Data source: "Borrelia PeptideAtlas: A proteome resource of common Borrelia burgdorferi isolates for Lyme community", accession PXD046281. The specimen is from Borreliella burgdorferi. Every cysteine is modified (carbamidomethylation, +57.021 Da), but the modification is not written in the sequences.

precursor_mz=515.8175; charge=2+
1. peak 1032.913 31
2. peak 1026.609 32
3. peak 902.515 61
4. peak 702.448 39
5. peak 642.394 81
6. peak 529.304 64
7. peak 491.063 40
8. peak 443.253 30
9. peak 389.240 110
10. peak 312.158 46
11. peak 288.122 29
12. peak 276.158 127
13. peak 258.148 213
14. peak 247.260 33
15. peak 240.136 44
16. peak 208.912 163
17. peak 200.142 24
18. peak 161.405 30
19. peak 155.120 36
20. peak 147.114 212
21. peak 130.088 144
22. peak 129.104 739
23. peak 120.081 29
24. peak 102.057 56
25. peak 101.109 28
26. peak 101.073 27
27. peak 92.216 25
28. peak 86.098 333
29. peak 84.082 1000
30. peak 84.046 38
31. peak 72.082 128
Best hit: [+42.0106]-SKALLSKNK
Posterior probability: 99%
Matched intensity: 76% | Neutral mass: 1029.620 Da
Peak identities:
84.082 → immonium K-17
86.098 → immonium L/I
101.109 → immonium K
102.057 → a1
129.104 → y1-18
130.088 → y1-17
147.114 → y1
240.136 → b2-18
258.148 → b2
312.158 → b3-17
389.240 → y3
642.394 → b6
702.448 → y6